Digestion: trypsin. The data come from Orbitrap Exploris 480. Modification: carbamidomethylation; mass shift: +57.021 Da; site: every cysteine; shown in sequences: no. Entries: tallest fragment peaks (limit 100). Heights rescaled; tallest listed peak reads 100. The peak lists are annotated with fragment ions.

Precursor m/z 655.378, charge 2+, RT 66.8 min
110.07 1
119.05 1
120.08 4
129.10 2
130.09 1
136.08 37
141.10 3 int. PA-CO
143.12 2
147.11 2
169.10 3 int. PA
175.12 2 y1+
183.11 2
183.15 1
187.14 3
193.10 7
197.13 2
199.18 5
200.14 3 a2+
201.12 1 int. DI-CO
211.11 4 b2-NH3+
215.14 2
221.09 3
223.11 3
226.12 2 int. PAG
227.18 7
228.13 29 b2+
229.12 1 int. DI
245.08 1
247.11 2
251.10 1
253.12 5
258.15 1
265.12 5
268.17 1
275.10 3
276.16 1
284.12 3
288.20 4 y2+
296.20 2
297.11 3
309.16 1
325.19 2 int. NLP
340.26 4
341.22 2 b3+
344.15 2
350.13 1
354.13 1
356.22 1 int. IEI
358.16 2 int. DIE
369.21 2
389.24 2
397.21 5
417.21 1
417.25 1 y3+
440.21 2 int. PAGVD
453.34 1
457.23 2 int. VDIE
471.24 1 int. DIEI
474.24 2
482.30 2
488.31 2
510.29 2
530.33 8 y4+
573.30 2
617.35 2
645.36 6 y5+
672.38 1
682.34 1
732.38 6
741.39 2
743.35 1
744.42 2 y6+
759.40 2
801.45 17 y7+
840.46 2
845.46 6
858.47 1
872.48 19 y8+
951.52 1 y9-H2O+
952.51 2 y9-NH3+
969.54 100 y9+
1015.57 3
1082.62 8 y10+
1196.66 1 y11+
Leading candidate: LNLPAGVDIEIR
Assignment confidence: 0.99
Intensity explained: 57%; Cleavages seen: 11 of 11; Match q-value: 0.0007; Observed mass: 1308.741 Da